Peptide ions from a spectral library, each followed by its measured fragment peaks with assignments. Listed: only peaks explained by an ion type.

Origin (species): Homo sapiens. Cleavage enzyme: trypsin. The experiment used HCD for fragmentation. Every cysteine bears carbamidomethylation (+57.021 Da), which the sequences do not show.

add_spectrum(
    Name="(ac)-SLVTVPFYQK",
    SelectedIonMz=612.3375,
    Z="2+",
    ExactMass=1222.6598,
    Mz=[120.081,129.103,130.086,136.076,147.113,173.129,183.113,185.165,197.129,201.124,213.160,217.133,225.124,243.134,245.129,257.161,258.145,275.171,292.129,314.207,341.682,342.203,408.192,425.240,438.235,443.252,524.309,536.251,585.305,665.330,682.357,781.424,882.474,981.536],
    intensity=[4,4,3,5,5,5,4,6,2,10,4,5,62,38,12,6,6,8,6,8,4,15,10,33,17,7,5,12,5,4,100,18,35,10],
    ion=["immonium F","y1-18","y1-17","immonium Y","y1","int VT-28","int VT-18","int LV-28","int VP","int VT","int LV","int PF-28","b2-18","b2","int PF","y2-18","y2-17","y2","int YQ","a3","y5^2","b3","int PFY","b4-18","y3","b4","b5-18","int PFYQ","y4","y5-17","y5","y6","y7","y8"]
)
Match probability: 0.99

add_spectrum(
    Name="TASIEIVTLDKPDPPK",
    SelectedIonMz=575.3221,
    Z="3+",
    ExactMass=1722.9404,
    Mz=[129.103,145.097,147.113,173.092,173.129,201.124,215.140,226.156,242.114,243.135,244.165,260.124,330.166,341.219,355.194,443.251,553.296,555.319,611.859,667.369,676.374,681.394,776.435,796.419,993.531,1010.553,1011.550,1109.618,1222.707],
    intensity=[8,77,5,37,21,11,9,4,7,9,17,7,23,100,4,7,7,4,6,3,6,4,9,7,4,19,20,13,4],
    ion=["y1-18","a2","y1","b2","int SI-28","int SI","int TL","y2-18","b3-18","int IE","y2","b3","int SIE","y3","b4-18","int SIEI","y5","y10^2","y11^2","y12-18^2","y12^2","y6","y14^2","y7","y9-17","y9","y9 M+1","y10","y11"]
)
Match probability: 0.99

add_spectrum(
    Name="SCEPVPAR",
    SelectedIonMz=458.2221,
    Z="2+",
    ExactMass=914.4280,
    Mz=[102.056,158.092,175.120,220.075,246.157,248.070,326.181,343.209,377.111,539.331,650.365,668.374],
    intensity=[23,4,22,9,8,27,8,22,5,100,8,30],
    ion=["immonium E","y1-17","y1","a2","y2","b2","y3-17","y3","b3","y5","y6-18","y6"]
)
Match probability: 0.98

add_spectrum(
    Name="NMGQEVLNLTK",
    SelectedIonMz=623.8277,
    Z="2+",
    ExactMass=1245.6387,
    Mz=[101.072,102.056,104.053,129.103,130.087,147.113,186.088,200.140,201.124,215.139,218.096,228.135,229.065,229.119,246.091,248.161,286.086,303.113,315.132,361.245,464.264,475.290,588.377,687.443,798.475,816.486,927.517,944.545,984.533,1001.564],
    intensity=[12,8,14,25,12,26,12,7,18,11,78,6,10,9,46,18,6,9,9,9,7,24,26,26,7,30,7,12,13,100],
    ion=["immonium Q","immonium E","immonium M","y1-18","y1-17","y1","int GQ","int LN-28","int EV-28","int LT","a2","int LN","b2-17","int EV","b2","y2","b3-17","b3","int GQE","y3","y8-17^2","y4","y5","y6","y7-18","y7","y8-17","y8","y9-17","y9"]
)
Match probability: 0.99

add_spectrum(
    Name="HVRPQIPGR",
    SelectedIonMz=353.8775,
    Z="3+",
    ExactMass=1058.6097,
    Mz=[101.072,110.072,158.092,175.120,309.678,329.193,412.251,461.783,667.393],
    intensity=[9,100,8,43,9,29,14,53,9],
    ion=["immonium Q","immonium H","y1-17","y1","b5^2","y3","y7^2","y8^2","y6"]
)
Match probability: 0.99